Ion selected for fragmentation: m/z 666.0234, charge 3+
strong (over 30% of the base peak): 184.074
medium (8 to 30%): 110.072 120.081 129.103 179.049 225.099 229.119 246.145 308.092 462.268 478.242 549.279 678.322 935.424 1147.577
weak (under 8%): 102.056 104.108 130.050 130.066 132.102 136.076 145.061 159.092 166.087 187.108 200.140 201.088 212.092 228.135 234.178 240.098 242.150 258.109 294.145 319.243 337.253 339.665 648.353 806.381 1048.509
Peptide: HSGPVAEQEIVKFSLQNL (0.99)
Mods: none | Bonds covered: 10 of 17 | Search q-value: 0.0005 | Order taken from the database: H1-S2, G3-V5, K12-Q16
Interpreted peaks:
132.102 → y1+
246.145 → y2+
225.099 → b2+
478.242 → b5+
549.279 → b6+
678.322 → b7+
339.665 → b7++
806.381 → b8+
935.424 → b9+
1048.509 → b10+
1147.577 → b11+
228.135 → y2-H2O+
229.119 → y2-NH3+
102.056 → imm(E)
110.072 → imm(H)
120.081 → imm(F)

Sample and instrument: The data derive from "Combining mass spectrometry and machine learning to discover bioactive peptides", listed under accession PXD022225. Sampled organism(s): Mus musculus. Sample details: material: liver; strain: C57BL/KS; genotype: Lepr db/+; health: lean control; time: age 15 weeks. There was no protease digestion in this experiment. Method used for fragmentation: HCD.